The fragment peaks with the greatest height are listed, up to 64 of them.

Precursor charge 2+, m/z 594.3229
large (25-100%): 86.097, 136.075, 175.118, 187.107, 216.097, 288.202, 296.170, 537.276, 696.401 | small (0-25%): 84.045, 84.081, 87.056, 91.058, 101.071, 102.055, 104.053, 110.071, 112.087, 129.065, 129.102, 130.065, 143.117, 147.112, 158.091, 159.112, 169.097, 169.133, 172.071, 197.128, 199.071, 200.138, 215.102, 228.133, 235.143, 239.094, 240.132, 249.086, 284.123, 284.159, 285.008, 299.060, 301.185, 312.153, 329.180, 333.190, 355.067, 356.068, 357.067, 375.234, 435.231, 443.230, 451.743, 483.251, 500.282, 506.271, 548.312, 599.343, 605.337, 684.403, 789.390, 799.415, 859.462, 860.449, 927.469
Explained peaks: 175.12 (y1); 288.20 (y2); 500.28 (y4); 599.34 (y5); 696.40 (y6); 859.46 (y7); 216.10 (b2); 329.18 (b3); 158.09 (y1-17); 483.25 (y4-17); 199.07 (b2-17); 312.15 (b3-17); 301.19 (a3); 169.13 (internal PV-28); 197.13 (internal PV); 200.14 (internal NI-28); 228.13 (internal NI); 86.10 (imm L/I); 87.06 (imm N); 112.09 (imm R-17); 136.08 (imm Y)
Possible sequences:
1. TNIYPVPDLR 0.99
PTMs: none
Molecular formula: C54H86N14O16
Organism: Nitrospira moscoviensis
Observed mass: 1186.631 Da
Order taken from the database: T1-N2, P7-D8

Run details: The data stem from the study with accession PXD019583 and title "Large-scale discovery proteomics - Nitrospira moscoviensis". Taxon: Nitrospira moscoviensis. Conditions of this sample: run type: fraction series; strain: M-1; genome: NZ_CP011801.1; material: cells; medium: NOB mineral salts medium with nitrite; setting: membrane bioreactor, steady state; extract: soluble protein fraction, high pH reversed-phase fractionated; fraction: high pH fraction 3. Protein cleavage by trypsin. Spectrometer: Q Exactive.